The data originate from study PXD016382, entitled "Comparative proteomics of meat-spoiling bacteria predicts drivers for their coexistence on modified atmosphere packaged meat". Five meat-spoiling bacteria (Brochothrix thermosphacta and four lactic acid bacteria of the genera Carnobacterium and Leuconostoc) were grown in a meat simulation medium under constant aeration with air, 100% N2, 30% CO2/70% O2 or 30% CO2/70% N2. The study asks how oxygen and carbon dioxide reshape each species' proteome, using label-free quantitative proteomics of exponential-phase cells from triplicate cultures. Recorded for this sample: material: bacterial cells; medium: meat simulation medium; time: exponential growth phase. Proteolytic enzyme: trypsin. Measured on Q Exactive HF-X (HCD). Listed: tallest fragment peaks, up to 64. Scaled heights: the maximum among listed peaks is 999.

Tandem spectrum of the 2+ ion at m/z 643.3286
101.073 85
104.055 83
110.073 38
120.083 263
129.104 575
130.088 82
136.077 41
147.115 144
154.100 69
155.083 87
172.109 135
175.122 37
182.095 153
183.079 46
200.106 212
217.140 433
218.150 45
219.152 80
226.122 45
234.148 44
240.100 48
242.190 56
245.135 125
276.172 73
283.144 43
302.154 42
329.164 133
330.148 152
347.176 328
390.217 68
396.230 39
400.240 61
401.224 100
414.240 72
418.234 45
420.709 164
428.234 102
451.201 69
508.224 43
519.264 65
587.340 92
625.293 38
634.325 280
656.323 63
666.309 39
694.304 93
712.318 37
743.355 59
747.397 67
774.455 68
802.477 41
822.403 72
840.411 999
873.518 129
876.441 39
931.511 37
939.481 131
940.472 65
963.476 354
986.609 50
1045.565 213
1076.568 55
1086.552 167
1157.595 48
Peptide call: QAFVPSHEGWK
Est. probability: 0.99
Matched intensity: 61%; Backbone bonds with an ion: 9 of 10; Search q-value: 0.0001; Residues the ladder does not order: G9-W10
Peak identities:
101.073 85 a(1)
104.055 83 unassigned
110.073 38 immonium H
120.083 263 immonium F
129.104 575 y(1)-H2O
130.088 82 y(1)-NH3
136.077 41 unassigned
147.115 144 y(1)
154.100 69 unassigned
155.083 87 unassigned
172.109 135 a(2)
175.122 37 unassigned
182.095 153 b(2)-H2O
183.079 46 b(2)-NH3
200.106 212 b(2)
217.140 433 unassigned
218.150 45 unassigned
219.152 80 unassigned
226.122 45 unassigned
234.148 44 unassigned
240.100 48 unassigned
242.190 56 unassigned
245.135 125 unassigned
276.172 73 unassigned
283.144 43 unassigned
302.154 42 unassigned
329.164 133 b(3)-H2O
330.148 152 b(3)-NH3
347.176 328 b(3)
390.217 68 y(3)
396.230 39 unassigned
400.240 61 unassigned
401.224 100 unassigned
414.240 72 unassigned
418.234 45 unassigned
420.709 164 y(7)²⁺
428.234 102 b(4)-H2O
451.201 69 internal PSHE
508.224 43 internal PSHEG
519.264 65 y(4)
587.340 92 unassigned
625.293 38 unassigned
634.325 280 precursor-H2O²⁺
656.323 63 y(5)
666.309 39 unassigned
694.304 93 internal PSHEGW
712.318 37 unassigned
743.355 59 y(6)
747.397 67 unassigned
774.455 68 unassigned
802.477 41 unassigned
822.403 72 y(7)-H2O
840.411 999 y(7)
873.518 129 unassigned
876.441 39 unassigned
931.511 37 unassigned
939.481 131 y(8)
940.472 65 unassigned
963.476 354 unassigned
986.609 50 unassigned
1045.565 213 unassigned
1076.568 55 unassigned
1086.552 167 y(9)
1157.595 48 y(10)